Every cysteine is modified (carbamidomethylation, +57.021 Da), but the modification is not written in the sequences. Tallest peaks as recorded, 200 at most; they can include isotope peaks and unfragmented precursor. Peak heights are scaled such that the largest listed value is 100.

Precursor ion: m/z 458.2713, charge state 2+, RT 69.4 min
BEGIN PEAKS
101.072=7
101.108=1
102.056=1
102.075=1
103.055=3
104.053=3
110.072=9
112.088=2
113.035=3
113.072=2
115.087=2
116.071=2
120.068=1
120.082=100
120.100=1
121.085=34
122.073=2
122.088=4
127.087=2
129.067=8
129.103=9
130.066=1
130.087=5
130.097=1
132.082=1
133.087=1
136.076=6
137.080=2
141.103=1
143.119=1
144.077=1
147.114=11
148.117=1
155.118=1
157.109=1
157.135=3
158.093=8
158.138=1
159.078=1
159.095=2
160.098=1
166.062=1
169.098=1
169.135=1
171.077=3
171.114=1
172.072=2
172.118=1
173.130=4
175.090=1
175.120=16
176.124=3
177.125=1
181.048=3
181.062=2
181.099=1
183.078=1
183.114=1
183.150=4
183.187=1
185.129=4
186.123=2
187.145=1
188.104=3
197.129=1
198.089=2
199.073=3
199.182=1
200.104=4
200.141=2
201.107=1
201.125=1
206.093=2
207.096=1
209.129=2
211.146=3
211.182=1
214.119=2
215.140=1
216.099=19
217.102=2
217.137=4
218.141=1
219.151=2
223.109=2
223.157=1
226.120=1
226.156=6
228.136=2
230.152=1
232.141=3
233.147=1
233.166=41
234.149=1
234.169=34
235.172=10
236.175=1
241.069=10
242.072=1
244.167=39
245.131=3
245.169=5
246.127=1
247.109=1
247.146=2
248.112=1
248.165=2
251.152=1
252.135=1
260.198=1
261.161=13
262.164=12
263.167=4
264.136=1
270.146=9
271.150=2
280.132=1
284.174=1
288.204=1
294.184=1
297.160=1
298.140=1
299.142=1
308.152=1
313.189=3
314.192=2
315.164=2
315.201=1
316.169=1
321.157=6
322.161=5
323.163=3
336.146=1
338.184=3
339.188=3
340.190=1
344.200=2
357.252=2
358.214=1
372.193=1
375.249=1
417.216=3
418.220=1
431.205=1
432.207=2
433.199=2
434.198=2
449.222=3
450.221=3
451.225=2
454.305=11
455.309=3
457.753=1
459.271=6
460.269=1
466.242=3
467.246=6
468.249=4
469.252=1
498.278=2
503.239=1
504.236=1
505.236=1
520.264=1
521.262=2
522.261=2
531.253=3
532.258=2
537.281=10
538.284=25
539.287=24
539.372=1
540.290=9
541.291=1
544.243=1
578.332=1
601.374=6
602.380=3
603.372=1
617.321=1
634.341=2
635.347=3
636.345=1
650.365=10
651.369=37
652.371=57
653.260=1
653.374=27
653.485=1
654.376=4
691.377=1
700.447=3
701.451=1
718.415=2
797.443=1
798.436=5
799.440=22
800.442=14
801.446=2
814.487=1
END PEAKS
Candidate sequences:
1. TNVFPLPK [firm, 99%]
Modifications: none; Chemical formula: C44H70N10O11; Calculated mass: 914.5226 Da; Mass error: +6.0 ppm; Matched intensity: 25%; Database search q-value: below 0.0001; Protein match: Tryptophan--tRNA ligase, mitochondrial (MSW1, Q5AG80); Residues: 238-245; Observed mass: 914.528 Da
Peak identities: 147.114 y1 +K | 244.167 y2 +P | 357.252 y3 +L | 454.305 y4 +P | 601.374 y5 +F | 700.447 y6 +V | 814.487 y7 +N | 216.099 b2 +TN | 129.103 y1-H2O | 130.087 y1-NH3 | 226.156 y2-H2O | 198.089 b2-H2O | 199.073 b2-NH3 | 297.160 b3-H2O | 298.140 b3-NH3 | 188.104 a2 | 344.200 internal-VFP | 358.214 internal-FPL | 101.108 imm K | 120.082 imm F | 148.117 y1 M+1 | 217.102 b2 M+1 | 245.169 y2 M+1 | 455.309 y4 M+1 | 602.380 y5 M+1 | 701.451 y6 M+1

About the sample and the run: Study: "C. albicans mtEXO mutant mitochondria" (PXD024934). Origin (species): Candida albicans. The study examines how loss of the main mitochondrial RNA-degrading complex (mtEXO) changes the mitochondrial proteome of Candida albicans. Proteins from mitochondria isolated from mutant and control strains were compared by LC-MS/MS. Experimental condition: material: isolated mitochondria; extract: FASP trypsin digest. Enzymatic digestion was performed using trypsin. Spectra were acquired by HCD fragmentation; the instrument was LTQ Orbitrap Elite.